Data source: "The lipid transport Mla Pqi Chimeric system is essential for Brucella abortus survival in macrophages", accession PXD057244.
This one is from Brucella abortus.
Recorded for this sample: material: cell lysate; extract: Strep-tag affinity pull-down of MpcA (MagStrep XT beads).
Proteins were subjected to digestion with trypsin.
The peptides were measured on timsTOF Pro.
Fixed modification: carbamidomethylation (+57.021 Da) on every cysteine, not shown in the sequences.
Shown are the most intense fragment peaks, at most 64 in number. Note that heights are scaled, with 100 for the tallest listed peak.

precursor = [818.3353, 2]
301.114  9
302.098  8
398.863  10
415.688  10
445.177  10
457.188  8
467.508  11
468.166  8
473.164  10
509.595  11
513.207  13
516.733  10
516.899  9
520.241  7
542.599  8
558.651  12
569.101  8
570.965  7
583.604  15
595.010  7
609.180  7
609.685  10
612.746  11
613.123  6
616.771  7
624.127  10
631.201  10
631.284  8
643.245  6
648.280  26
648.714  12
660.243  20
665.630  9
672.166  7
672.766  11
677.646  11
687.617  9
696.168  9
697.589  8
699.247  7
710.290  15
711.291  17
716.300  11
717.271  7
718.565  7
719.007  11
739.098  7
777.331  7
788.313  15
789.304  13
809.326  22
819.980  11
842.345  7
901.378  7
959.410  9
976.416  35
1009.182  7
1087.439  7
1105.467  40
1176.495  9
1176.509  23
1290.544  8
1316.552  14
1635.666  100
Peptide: SEENAEGAAEEAKDGE
Match confidence: 99%
Other candidates: -
Mods: none
Molecular formula: C63H98N18O33
Calculated mass: 1634.6544 Da
Error: +1.0 ppm
Matched intensity: 46%
Backbone bonds with an ion: 11 of 15
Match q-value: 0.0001
Protein match: Large ribosomal subunit protein bL25 (rplY, Q57BY2)
Protein's organism: Brucella abortus
Order not shown by the fragments: S1-E2, E11-K13, G15-E16
Peak identities: 648.280 [y_6]; 777.331 [y_7]; 976.416 [y_10]; 1105.467 [y_11]; 1176.495 [y_12]; 1290.544 [y_13]; 710.290 [y_14^2]; 660.243 [b_6]; 717.271 [b_7]; 788.313 [b_8]; 1316.552 [b_13]; 716.300 [b_14^2]; 302.098 [y_3-H2O]; 901.378 [y_9-H2O]; 959.410 [y_10-NH3]; 1087.439 [y_11-H2O]; 699.247 [b_7-H2O]; 809.326 [precursor-H2O^2]; 1635.666 [precursor]